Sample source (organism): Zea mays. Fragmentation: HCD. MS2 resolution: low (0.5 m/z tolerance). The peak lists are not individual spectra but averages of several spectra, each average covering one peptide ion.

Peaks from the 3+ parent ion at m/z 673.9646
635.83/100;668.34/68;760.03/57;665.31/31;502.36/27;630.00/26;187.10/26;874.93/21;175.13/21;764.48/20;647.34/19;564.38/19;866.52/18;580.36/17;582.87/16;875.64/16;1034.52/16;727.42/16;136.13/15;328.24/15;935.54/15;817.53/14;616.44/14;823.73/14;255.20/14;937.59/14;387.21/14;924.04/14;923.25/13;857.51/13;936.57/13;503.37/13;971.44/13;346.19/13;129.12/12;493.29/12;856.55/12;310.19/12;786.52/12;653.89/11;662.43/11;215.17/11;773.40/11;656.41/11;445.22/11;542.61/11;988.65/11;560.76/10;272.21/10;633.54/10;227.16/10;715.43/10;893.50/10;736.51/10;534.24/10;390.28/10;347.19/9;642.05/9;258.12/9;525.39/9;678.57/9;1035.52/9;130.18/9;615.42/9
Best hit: DRDDYVERDEFSFGNR
Confidence: firm, 99%
Lower-ranked matches: none
Chemical formula: C85H122N26O32 | Share of listed intensity explained: 53% | Order not fixed by the main ion series: V6-E7, G14-N15
Peak labels: imm(Y) at 136.13, y1+ at 175.13, b2-NH3+ at 255.20, b2+ at 272.21, y3-H2O+ at 328.24, y3+ at 346.19, b3+ at 387.21, y4+ at 493.29, b8++ at 525.39, y9++ at 564.38, y5+ at 580.36, b9++ at 582.87, y15+++ at 635.83, b10++ or b5-H2O+ at 647.34, b5+ at 665.31, precursor-H2O+++ at 668.34, y11++ at 678.57, y6+ at 727.42, y12++ at 760.03, b6+ or b12++ at 764.48, y13++ at 817.53, y7+ at 856.55, y14++ at 874.93, b7+ at 893.50, y8+ at 971.44